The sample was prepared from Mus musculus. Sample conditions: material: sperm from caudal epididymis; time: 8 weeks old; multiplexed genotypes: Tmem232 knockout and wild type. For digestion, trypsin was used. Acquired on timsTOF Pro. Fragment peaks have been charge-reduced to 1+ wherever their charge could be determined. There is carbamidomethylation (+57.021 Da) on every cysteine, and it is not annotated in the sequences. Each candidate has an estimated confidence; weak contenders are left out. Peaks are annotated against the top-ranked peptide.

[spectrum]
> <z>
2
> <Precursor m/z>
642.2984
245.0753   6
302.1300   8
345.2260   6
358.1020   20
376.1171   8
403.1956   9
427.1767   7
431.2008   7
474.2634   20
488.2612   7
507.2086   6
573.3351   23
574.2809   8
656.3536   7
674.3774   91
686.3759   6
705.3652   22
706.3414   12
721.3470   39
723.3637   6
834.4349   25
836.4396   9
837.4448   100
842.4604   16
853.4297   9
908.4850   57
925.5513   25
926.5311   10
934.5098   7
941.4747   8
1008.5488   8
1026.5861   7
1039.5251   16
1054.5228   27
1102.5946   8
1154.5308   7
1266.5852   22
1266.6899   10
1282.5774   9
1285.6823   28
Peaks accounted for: y3 +GIR = 345.2260, y4 +E = 474.2634, y5 +V = 573.3351, y6 +T = 674.3774, y7 +Y = 837.4448, y8 +A = 908.4850, y9 +M = 1039.5251, y10 +N[+0.9840] = 1154.5308, b2 +EN[+0.9840] = 245.0753, b3 +M = 376.1171, b3-H2O = 358.1020
Likeliest peptide: EN[+0.9840]MAYTVEGIR (0.98)
Molecular formula: C54H86N14O20S
Precursor error: -3.2 ppm
Intensity explained: 49%
Source protein: Cytochrome b-c1 complex subunit 2, mitochondrial (Uqcrc2, Q9DB77)
Position in protein: 117-127
Protein's organism: Mus musculus